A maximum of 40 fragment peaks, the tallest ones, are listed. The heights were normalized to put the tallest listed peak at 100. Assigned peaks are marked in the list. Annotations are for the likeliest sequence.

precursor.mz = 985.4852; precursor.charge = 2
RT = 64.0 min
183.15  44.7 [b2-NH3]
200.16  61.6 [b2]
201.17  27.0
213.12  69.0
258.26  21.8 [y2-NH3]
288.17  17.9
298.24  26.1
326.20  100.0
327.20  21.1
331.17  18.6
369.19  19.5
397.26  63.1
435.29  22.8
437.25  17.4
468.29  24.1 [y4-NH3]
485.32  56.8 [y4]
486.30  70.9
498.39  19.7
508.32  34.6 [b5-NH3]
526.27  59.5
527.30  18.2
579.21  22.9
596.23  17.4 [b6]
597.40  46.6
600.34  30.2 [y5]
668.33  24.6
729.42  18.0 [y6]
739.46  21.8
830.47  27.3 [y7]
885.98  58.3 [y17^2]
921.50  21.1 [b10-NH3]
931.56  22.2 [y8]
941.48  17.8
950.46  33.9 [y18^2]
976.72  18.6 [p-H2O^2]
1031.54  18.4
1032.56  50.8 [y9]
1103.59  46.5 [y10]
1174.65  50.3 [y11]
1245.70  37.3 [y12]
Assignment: AQPDLAEAAATTTEN(deam)PLQK
Match probability: 60%
Could also be: AQPDLAEAAATTTENPLQ(deam)K, probability 35%
Precursor neutral mass: 1968.956 Da

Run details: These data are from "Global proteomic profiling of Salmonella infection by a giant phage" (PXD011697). The sample: organism: Salmonella enterica serovar Typhimurium; material: cells; medium: M9CA medium with glucose. Digestion was done with trypsin. These spectra were measured on Orbitrap Fusion Lumos. Fragment masses are of low resolution, good to about 0.5 m/z.